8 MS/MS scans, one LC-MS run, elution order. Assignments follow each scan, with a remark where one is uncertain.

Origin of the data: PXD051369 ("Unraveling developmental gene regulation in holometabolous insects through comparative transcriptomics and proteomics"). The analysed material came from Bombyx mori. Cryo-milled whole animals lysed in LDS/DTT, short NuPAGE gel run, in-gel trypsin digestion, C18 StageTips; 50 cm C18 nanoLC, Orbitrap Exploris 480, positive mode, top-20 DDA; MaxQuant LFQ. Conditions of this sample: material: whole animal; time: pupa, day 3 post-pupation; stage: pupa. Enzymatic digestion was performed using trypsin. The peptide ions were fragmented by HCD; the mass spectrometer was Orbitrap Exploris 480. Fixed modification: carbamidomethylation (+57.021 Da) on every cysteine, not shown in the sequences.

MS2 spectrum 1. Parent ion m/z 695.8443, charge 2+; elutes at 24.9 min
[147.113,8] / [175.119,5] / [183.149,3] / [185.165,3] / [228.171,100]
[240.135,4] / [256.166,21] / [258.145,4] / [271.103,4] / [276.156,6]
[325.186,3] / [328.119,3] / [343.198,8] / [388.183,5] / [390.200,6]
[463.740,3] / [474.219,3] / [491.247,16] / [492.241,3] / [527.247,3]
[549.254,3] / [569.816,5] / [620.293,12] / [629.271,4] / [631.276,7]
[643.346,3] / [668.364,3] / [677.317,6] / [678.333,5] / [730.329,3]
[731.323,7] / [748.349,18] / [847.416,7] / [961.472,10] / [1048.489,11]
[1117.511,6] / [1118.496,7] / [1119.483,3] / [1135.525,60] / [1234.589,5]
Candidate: (+27.99)-KVSSNVQETNEK
Chance of being right: 80%
Runners-up: K(+27.99)VSSNVQETNEK (10%)
The peaks do not settle the modification site.
Fragment matches for the leading candidate:
[147.113,8] = y1 / [175.119,5] = ? / [183.149,3] = ? / [185.165,3] = ? / [228.171,100] = a2
[240.135,4] = ? / [256.166,21] = b2 / [258.145,4] = y2-H2O / [271.103,4] = ? / [276.156,6] = y2
[325.186,3] = b3-H2O / [328.119,3] = ? / [343.198,8] = b3 / [388.183,5] = VSSN internal / [390.200,6] = y3
[463.740,3] = ? / [474.219,3] = y4-NH3 / [491.247,16] = y4 / [492.241,3] = b9-H2O 2+ / [527.247,3] = b5-NH3
[549.254,3] = ? / [569.816,5] = ? / [620.293,12] = y5 / [629.271,4] = ? / [631.276,7] = ?
[643.346,3] = b6 / [668.364,3] = ? / [677.317,6] = ? / [678.333,5] = ? / [730.329,3] = ?
[731.323,7] = y6-NH3 / [748.349,18] = y6 / [847.416,7] = y7 / [961.472,10] = ? / [1048.489,11] = y9
[1117.511,6] = y10-H2O / [1118.496,7] = y10-NH3 / [1119.483,3] = ? / [1135.525,60] = y10 / [1234.589,5] = y11

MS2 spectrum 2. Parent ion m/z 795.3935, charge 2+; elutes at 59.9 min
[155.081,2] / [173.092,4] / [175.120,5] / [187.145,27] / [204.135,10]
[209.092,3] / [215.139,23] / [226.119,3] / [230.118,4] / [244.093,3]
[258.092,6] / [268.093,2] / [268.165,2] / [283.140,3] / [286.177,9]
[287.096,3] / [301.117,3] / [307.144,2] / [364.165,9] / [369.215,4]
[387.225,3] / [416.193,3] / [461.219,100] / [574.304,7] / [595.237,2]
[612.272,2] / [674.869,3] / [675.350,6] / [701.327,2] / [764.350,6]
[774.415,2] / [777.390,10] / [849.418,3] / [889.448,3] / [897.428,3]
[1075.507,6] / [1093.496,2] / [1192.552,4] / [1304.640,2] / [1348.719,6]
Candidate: unidentified

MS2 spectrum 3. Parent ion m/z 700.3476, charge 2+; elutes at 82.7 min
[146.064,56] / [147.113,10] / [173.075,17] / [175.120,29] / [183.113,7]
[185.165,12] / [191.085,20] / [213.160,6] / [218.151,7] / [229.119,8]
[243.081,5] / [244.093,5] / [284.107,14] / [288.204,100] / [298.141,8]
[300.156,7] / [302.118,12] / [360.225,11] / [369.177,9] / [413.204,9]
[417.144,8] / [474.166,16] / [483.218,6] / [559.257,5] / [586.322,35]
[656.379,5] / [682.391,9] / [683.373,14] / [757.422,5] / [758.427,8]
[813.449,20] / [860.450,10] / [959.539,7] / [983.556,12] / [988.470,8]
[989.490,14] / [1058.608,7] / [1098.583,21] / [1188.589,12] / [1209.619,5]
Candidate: (+42.01)-MQDGLINPEAAAK
Chance of being right: 85%
Runners-up: another sequence or form (15%)
Formula: C59H98N16O21S
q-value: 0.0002
Protein match: Arylphorin (733005, Q1HPP4)
Fragment matches:
[146.064,56] = a1 / [147.113,10] = y1 / [173.075,17] = ? / [175.120,29] = ? / [183.113,7] = ?
[185.165,12] = ? / [191.085,20] = ? / [213.160,6] = ? / [218.151,7] = y2 / [229.119,8] = ?
[243.081,5] = ? / [244.093,5] = ? / [284.107,14] = b2-H2O / [288.204,100] = ? / [298.141,8] = PEA internal
[300.156,7] = ? / [302.118,12] = b2 / [360.225,11] = y4 / [369.177,9] = PEAA internal / [413.204,9] = ?
[417.144,8] = b3 / [474.166,16] = b4 / [483.218,6] = ? / [559.257,5] = ? / [586.322,35] = y6
[656.379,5] = ? / [682.391,9] = ? / [683.373,14] = ? / [757.422,5] = ? / [758.427,8] = ?
[813.449,20] = y8 / [860.450,10] = ? / [959.539,7] = ? / [983.556,12] = y10 / [988.470,8] = ?
[989.490,14] = ? / [1058.608,7] = ? / [1098.583,21] = y11 / [1188.589,12] = ? / [1209.619,5] = y12-NH3

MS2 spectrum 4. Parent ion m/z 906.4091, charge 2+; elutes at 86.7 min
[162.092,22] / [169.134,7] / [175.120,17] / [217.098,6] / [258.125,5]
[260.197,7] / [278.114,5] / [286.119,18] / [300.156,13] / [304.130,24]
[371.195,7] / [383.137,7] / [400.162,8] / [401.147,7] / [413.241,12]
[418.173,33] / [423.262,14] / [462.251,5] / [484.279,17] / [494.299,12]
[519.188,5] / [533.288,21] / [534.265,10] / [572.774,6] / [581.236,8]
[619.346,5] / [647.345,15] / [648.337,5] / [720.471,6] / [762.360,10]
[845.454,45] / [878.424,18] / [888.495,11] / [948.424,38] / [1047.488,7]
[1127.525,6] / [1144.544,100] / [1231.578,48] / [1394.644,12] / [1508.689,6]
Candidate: (+42.01)-FNNYSPVGENDAGMVR
Chance of being right: 70%
Runners-up: another sequence or form (30%)
Fragment matches:
[162.092,22] = a1 / [169.134,7] = ? / [175.120,17] = y1 / [217.098,6] = ? / [258.125,5] = ?
[260.197,7] = ? / [278.114,5] = NY internal / [286.119,18] = b2-H2O / [300.156,13] = ? / [304.130,24] = b2
[371.195,7] = ? / [383.137,7] = ? / [400.162,8] = b3-H2O / [401.147,7] = b3-NH3 / [413.241,12] = ?
[418.173,33] = b3 / [423.262,14] = ? / [462.251,5] = y4 / [484.279,17] = ? / [494.299,12] = ?
[519.188,5] = ? / [533.288,21] = y5 / [534.265,10] = ? / [572.774,6] = y11 2+ / [581.236,8] = b4
[619.346,5] = ? / [647.345,15] = ? / [648.337,5] = ? / [720.471,6] = ? / [762.360,10] = y7
[845.454,45] = ? / [878.424,18] = ? / [888.495,11] = ? / [948.424,38] = y9 / [1047.488,7] = y10
[1127.525,6] = y11-NH3 / [1144.544,100] = y11 / [1231.578,48] = y12 / [1394.644,12] = y13 / [1508.689,6] = y14

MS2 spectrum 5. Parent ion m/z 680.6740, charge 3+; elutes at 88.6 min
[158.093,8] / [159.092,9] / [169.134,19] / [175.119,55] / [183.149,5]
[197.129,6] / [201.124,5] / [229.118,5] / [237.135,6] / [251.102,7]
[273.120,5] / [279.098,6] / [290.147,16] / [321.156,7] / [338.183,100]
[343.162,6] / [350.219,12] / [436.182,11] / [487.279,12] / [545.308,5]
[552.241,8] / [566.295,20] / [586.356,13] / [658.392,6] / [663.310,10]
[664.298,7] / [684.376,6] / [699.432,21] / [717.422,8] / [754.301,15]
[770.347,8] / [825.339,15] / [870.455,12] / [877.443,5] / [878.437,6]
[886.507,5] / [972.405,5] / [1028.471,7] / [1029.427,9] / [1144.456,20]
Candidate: VHLHVIPVN(+0.98)GFASDFDDR at M+1
Chance of being right: 90%
Formula: C92H135N25O28
Protein match: Ommochrome-binding protein-like (101745375, A0A8R1WGK6)
Fragment matches:
[158.093,8] = y1-NH3 / [159.092,9] = ? / [169.134,19] = PV-CO internal / [175.119,55] = y1 / [183.149,5] = ?
[197.129,6] = PV internal / [201.124,5] = ? / [229.118,5] = ? / [237.135,6] = b2 / [251.102,7] = ?
[273.120,5] = y2-NH3 / [279.098,6] = ? / [290.147,16] = y2 / [321.156,7] = ? / [338.183,100] = ?
[343.162,6] = ? / [350.219,12] = b3 / [436.182,11] = ? / [487.279,12] = b4 / [545.308,5] = ?
[552.241,8] = y4 / [566.295,20] = ? / [586.356,13] = ? / [658.392,6] = ? / [663.310,10] = ?
[664.298,7] = ? / [684.376,6] = ? / [699.432,21] = b6 / [717.422,8] = ? / [754.301,15] = y6
[770.347,8] = ? / [825.339,15] = y7 / [870.455,12] = ? / [877.443,5] = ? / [878.437,6] = ?
[886.507,5] = ? / [972.405,5] = y8 / [1028.471,7] = ? / [1029.427,9] = y9 / [1144.456,20] = y10

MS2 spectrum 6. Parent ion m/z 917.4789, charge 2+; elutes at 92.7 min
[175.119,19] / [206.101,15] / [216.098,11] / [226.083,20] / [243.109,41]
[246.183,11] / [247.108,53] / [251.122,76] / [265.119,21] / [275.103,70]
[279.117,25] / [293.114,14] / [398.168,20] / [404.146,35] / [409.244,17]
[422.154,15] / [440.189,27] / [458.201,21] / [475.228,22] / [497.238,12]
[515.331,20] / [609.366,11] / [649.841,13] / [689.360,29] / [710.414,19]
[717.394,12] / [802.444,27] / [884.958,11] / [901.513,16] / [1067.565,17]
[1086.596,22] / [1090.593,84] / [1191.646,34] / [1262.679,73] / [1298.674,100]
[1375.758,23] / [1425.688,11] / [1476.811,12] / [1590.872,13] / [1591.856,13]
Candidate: NQNTIATPYISDNILR at M+1
Chance of being right: 99%
Formula: C79H129N23O27
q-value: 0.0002
Protein match: Uncharacterized protein (A0A8R1WMT9)
Fragment matches:
[175.119,19] = y1 / [206.101,15] = ? / [216.098,11] = ? / [226.083,20] = b2-NH3 / [243.109,41] = b2
[246.183,11] = ? / [247.108,53] = ? / [251.122,76] = ? / [265.119,21] = ? / [275.103,70] = ?
[279.117,25] = ? / [293.114,14] = ? / [398.168,20] = ? / [404.146,35] = ? / [409.244,17] = ?
[422.154,15] = ? / [440.189,27] = b4-H2O / [458.201,21] = b4 / [475.228,22] = ? / [497.238,12] = ?
[515.331,20] = y4 / [609.366,11] = ? / [649.841,13] = ? / [689.360,29] = ? / [710.414,19] = ?
[717.394,12] = y6 / [802.444,27] = ? / [884.958,11] = ? / [901.513,16] = ? / [1067.565,17] = ?
[1086.596,22] = ? / [1090.593,84] = y9 / [1191.646,34] = y10 / [1262.679,73] = y11 / [1298.674,100] = ?
[1375.758,23] = y12 / [1425.688,11] = ? / [1476.811,12] = y13 / [1590.872,13] = ? / [1591.856,13] = ?

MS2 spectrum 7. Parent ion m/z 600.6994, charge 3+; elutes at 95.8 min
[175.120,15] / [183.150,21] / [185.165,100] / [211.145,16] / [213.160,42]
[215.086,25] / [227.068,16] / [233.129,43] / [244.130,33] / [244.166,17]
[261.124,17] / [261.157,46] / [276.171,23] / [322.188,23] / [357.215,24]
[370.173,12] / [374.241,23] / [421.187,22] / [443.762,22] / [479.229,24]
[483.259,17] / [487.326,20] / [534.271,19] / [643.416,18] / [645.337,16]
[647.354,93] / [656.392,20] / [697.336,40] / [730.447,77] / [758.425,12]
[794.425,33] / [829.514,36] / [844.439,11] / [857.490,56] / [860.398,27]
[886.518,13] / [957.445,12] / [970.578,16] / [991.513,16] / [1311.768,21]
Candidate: IVFKPGTNIVSGVLLNK at M+1
Chance of being right: 99%
Formula: C84H143N21O22
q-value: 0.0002
Protein match: Glucose-methanol-choline oxidoreductase N-terminal domain-containing protein (101741674, A0A8R2R0S0)
Fragment matches:
[175.120,15] = ? / [183.150,21] = ? / [185.165,100] = a2 / [211.145,16] = ? / [213.160,42] = b2
[215.086,25] = ? / [227.068,16] = ? / [233.129,43] = ? / [244.130,33] = y2-NH3 / [244.166,17] = y4 2+
[261.124,17] = ? / [261.157,46] = y2 / [276.171,23] = FK internal / [322.188,23] = ? / [357.215,24] = y3-NH3
[370.173,12] = PGTN internal / [374.241,23] = y3 / [421.187,22] = ? / [443.762,22] = ? / [479.229,24] = ?
[483.259,17] = PGTNI internal / [487.326,20] = y4 / [534.271,19] = ? / [643.416,18] = y6 / [645.337,16] = ?
[647.354,93] = ? / [656.392,20] = y13 2+ / [697.336,40] = ? / [730.447,77] = y7 / [758.425,12] = ?
[794.425,33] = ? / [829.514,36] = y8 / [844.439,11] = ? / [857.490,56] = b8 / [860.398,27] = ?
[886.518,13] = ? / [957.445,12] = ? / [970.578,16] = b9 / [991.513,16] = ? / [1311.768,21] = y13

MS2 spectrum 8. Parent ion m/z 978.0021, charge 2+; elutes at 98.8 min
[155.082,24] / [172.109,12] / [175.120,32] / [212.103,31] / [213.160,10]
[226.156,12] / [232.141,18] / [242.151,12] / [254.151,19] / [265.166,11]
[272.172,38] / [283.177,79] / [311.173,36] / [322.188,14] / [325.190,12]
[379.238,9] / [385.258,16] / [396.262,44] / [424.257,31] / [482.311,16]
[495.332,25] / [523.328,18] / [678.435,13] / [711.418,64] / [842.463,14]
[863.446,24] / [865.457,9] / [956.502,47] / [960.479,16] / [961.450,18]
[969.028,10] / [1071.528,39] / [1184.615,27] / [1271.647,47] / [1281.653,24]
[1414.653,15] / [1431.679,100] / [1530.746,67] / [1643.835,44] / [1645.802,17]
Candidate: LSVASTNPFDEDPVPPIR at M+1
Chance of being right: 85%
Runners-up: another sequence or form (15%)
Formula: C87H136N22O29
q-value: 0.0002
Protein match: Uncharacterized protein (A0A8R1WJV7)
Fragment matches:
[155.082,24] = ? / [172.109,12] = ? / [175.120,32] = y1 / [212.103,31] = ? / [213.160,10] = ?
[226.156,12] = ? / [232.141,18] = ? / [242.151,12] = ? / [254.151,19] = ? / [265.166,11] = ?
[272.172,38] = ? / [283.177,79] = ? / [311.173,36] = ? / [322.188,14] = ? / [325.190,12] = ?
[379.238,9] = ? / [385.258,16] = y3 / [396.262,44] = ? / [424.257,31] = ? / [482.311,16] = y4
[495.332,25] = ? / [523.328,18] = ? / [678.435,13] = y6 / [711.418,64] = ? / [842.463,14] = ?
[863.446,24] = ? / [865.457,9] = ? / [956.502,47] = ? / [960.479,16] = ? / [961.450,18] = ?
[969.028,10] = ? / [1071.528,39] = ? / [1184.615,27] = ? / [1271.647,47] = ? / [1281.653,24] = y11
[1414.653,15] = ? / [1431.679,100] = ? / [1530.746,67] = ? / [1643.835,44] = ? / [1645.802,17] = ?